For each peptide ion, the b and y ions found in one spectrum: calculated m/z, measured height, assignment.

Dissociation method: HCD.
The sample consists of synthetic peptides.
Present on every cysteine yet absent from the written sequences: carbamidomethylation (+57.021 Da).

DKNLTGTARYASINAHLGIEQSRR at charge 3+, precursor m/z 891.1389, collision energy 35
175.119 (999) [y(1)];
244.129 (230) [b(2)];
273.659 (77) [y(4)++];
358.172 (230) [b(3)];
546.311 (77) [y(4)];
548.305 (230) [y(9)++];
583.823 (77) [y(10)++];
776.421 (77) [y(14)++];
845.459 (307) [y(7)];
857.437 (230) [b(16)++];
857.953 (307) [y(15)++];
913.979 (77) [b(17)++];
942.490 (154) [b(18)++];
958.543 (154) [y(8)];
1249.149 (77) [b(23)++]

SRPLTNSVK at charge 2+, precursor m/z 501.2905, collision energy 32
147.113 (799) [y(1)];
244.140 (270) [b(2)];
246.181 (170) [y(2)];
333.213 (90) [y(3)];
335.188 (70) [b(6)++];
378.704 (290) [b(7)++];
379.724 (140) [y(7)++];
428.238 (20) [b(8)++];
447.256 (30) [y(4)];
454.277 (80) [b(4)];
457.775 (20) [y(8)++];
548.304 (70) [y(5)];
555.325 (120) [b(5)];
661.388 (20) [y(6)];
669.368 (390) [b(6)];
756.400 (999) [b(7)];
758.441 (450) [y(7)];
855.468 (569) [b(8)]

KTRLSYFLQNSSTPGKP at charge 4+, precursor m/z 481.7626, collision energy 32
116.071 (488) [y(1)];
199.624 (363) [y(4)++];
244.166 (114) [y(2)];
250.147 (57) [y(5)++];
301.187 (148) [y(3)];
375.219 (114) [b(6)++];
386.251 (11) [b(3)];
398.240 (999) [y(4)];
446.910 (68) [b(11)+++];
448.753 (681) [b(7)++];
499.287 (250) [y(5)];
505.295 (772) [b(8)++];
569.324 (545) [b(9)++];
586.320 (204) [y(6)];
626.346 (227) [b(10)++];
669.862 (45) [b(11)++];
673.352 (91) [y(7)];
749.430 (91) [b(6)];
787.394 (57) [y(8)];
896.499 (148) [b(7)];
1009.583 (114) [b(8)];
1137.641 (34) [b(9)]

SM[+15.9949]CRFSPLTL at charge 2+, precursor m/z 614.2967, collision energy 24
132.102 (80) [y(1)];
233.150 (669) [y(2)];
235.075 (30) [b(2)];
393.157 (40) [b(6)++];
441.683 (170) [b(7)++];
443.286 (240) [y(4)];
498.225 (350) [b(8)++];
530.318 (40) [y(5)];
548.749 (999) [b(9)++];
698.275 (80) [b(5)];
785.307 (539) [b(6)];
993.519 (90) [y(8)];
995.444 (909) [b(8)];
1096.491 (110) [b(9)]

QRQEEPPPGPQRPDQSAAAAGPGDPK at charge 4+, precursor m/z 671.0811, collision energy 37
147.113 (90) [y(1)];
244.166 (999) [y(2)];
271.638 (10) [b(4)++];
285.167 (50) [b(2)];
321.166 (10) [y(7)++];
336.159 (60) [b(5)++];
359.193 (10) [y(3)];
384.685 (200) [b(6)++];
413.226 (30) [b(3)];
416.214 (10) [y(4)];
433.212 (100) [b(7)++];
481.738 (10) [b(8)++];
510.249 (20) [b(9)++];
513.267 (110) [y(5)];
542.268 (160) [b(4)];
570.288 (200) [y(6)];
606.303 (40) [y(19)+++];
638.654 (50) [y(20)+++];
641.325 (130) [y(7)];
671.311 (789) [b(5)];
700.855 (10) [b(12)++];
712.362 (60) [y(8)];
749.381 (40) [b(13)++];
768.363 (160) [b(6)];
783.400 (50) [y(9)];
806.895 (70) [b(14)++];
831.913 (20) [y(17)++];
860.424 (40) [y(18)++];
870.924 (20) [b(15)++];
908.950 (150) [y(19)++];
914.440 (50) [b(16)++];
941.469 (20) [y(11)];
949.959 (70) [b(17)++];
957.477 (50) [y(20)++];
962.469 (10) [b(8)];
985.477 (60) [b(18)++];
1019.490 (20) [b(9)];
1020.996 (20) [b(19)++];
1069.527 (10) [y(12)]

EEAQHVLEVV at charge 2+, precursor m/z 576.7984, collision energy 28
118.086 (310) [y(1)];
217.155 (270) [y(2)];
259.092 (70) [b(2)];
346.197 (20) [y(3)];
347.661 (10) [b(6)++];
404.203 (30) [b(7)++];
468.725 (140) [b(8)++];
518.259 (20) [b(9)++];
595.247 (100) [b(5)];
694.315 (220) [b(6)];
807.400 (220) [b(7)];
894.504 (50) [y(8)];
936.442 (999) [b(8)];
1035.510 (240) [b(9)]

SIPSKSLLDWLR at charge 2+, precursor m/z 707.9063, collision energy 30
175.119 (20) [y(1)];
201.123 (40) [b(2)];
474.282 (60) [y(3)];
513.303 (20) [b(5)];
515.806 (60) [y(8)++];
559.322 (50) [y(9)++];
589.309 (30) [y(4)];
607.848 (999) [y(10)++];
664.390 (10) [y(11)++];
702.393 (50) [y(5)];
815.477 (40) [y(6)];
902.509 (130) [y(7)];
1030.604 (40) [y(8)];
1117.636 (50) [y(9)];
1214.689 (160) [y(10)]

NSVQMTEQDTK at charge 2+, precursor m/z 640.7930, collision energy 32
147.113 (130) [y(1)];
202.082 (859) [b(2)];
248.160 (460) [y(2)];
301.151 (809) [b(3)];
363.187 (220) [y(3)];
429.209 (120) [b(4)];
490.721 (30) [y(8)++];
491.246 (300) [y(4)];
540.255 (20) [y(9)++];
560.250 (40) [b(5)];
620.289 (300) [y(5)];
661.297 (20) [b(6)];
721.336 (749) [y(6)];
852.377 (999) [y(7)];
980.435 (809) [y(8)];
1079.504 (340) [y(9)];
1166.536 (30) [y(10)]

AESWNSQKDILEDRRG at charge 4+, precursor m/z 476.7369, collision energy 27
194.624 (70) [y(3)++];
201.087 (180) [b(2)];
252.138 (50) [y(4)++];
388.242 (20) [y(3)];
429.743 (100) [y(7)++];
439.569 (30) [y(11)+++];
477.583 (130) [y(12)+++];
487.257 (30) [y(8)++];
539.609 (120) [y(13)+++];
551.304 (50) [y(9)++];
568.620 (999) [y(14)+++];
611.634 (160) [y(15)+++];
615.333 (40) [y(10)++];
658.849 (120) [y(11)++];
715.871 (310) [y(12)++];
808.911 (30) [y(13)++]

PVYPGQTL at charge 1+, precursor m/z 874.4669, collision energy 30
132.102 (20) [y(1)];
197.128 (190) [b(2)];
360.192 (110) [b(3)];
361.208 (40) [y(3)];
457.245 (30) [b(4)];
514.266 (30) [b(5)];
515.282 (999) [y(5)];
642.325 (70) [b(6)];
678.346 (400) [y(6)];
743.372 (40) [b(7)]

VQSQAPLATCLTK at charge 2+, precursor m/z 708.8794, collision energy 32
147.113 (30) [y(1)];
228.134 (529) [b(2)];
248.160 (60) [y(2)];
315.166 (90) [b(3)];
361.245 (20) [y(3)];
452.252 (100) [y(8)++];
487.771 (20) [y(9)++];
514.262 (90) [b(5)];
521.275 (130) [y(4)];
622.323 (170) [y(5)];
693.360 (160) [y(6)];
806.444 (40) [y(7)];
903.497 (999) [y(8)];
974.534 (310) [y(9)];
1102.593 (60) [y(10)];
1189.625 (490) [y(11)]

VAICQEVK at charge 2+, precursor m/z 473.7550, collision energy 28
147.113 (90) [y(1)];
171.113 (450) [b(2)];
246.181 (90) [y(2)];
284.197 (40) [b(3)];
332.160 (30) [y(5)++];
375.224 (30) [y(3)];
388.702 (400) [y(6)++];
424.221 (70) [y(7)++];
503.282 (110) [y(4)];
663.313 (759) [y(5)];
701.329 (40) [b(6)];
776.397 (999) [y(6)];
847.434 (599) [y(7)]

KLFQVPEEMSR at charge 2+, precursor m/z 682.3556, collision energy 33
175.119 (100) [y(1)];
242.186 (80) [b(2)];
262.151 (20) [y(2)];
374.668 (20) [y(6)++];
389.255 (40) [b(3)];
393.191 (50) [y(3)];
517.313 (20) [b(4)];
522.234 (50) [y(4)];
616.382 (80) [b(5)];
748.329 (999) [y(6)];
847.398 (260) [y(7)];
975.456 (240) [y(8)];
1122.525 (539) [y(9)];
1235.609 (240) [y(10)]

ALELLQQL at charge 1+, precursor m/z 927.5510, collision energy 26
185.128 (130) [b(2)];
260.160 (150) [y(2)];
314.171 (509) [b(3)];
388.219 (480) [y(3)];
427.255 (999) [b(4)];
501.303 (220) [y(4)];
540.339 (759) [b(5)];
614.387 (160) [y(5)];
668.398 (300) [b(6)];
796.456 (330) [b(7)]